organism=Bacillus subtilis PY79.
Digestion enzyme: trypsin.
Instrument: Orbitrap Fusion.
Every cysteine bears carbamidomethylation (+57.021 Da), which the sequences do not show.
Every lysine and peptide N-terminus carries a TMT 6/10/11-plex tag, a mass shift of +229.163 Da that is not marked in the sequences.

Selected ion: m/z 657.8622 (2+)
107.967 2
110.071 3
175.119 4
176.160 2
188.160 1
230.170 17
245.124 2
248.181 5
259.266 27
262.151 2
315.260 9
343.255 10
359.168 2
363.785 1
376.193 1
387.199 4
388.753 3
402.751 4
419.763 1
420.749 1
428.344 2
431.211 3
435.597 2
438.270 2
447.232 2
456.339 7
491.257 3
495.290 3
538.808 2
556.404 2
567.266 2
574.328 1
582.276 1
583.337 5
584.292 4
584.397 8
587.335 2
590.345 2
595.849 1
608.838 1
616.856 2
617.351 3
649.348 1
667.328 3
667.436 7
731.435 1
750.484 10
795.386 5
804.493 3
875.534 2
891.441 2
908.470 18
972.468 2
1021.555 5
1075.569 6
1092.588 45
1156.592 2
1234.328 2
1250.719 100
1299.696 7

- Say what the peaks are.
  110.071 = H immonium, 175.119 = y1, 230.170 = cleaved tag, 245.124 = y2-NH3, 262.151 = y2, 315.260 = a1, 343.255 = b1, 359.168 = y3-NH3, 376.193 = y3, 428.344 = a2, 447.232 = y4, 456.339 = b2, 556.404 = a3, 567.266 = y5-NH3, 584.292 = y5, 584.397 = b3, 649.348 = p-NH3(2+), 667.328 = y6-CH4SO, 667.436 = b4-CH4SO, 731.435 = b4, 795.386 = y7-CH4SO, 804.493 = b5-CH4SO, 875.534 = b6-CH4SO, 908.470 = y8-CH4SO, 972.468 = y8

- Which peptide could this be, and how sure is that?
  ILQM[Oxidation]HANSR
Certainty: confident

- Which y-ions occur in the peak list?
  y1, y2, y3, y4, y5 and y8.

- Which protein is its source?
  Elongation factor G (fusA, P80868), residues 354 to 362.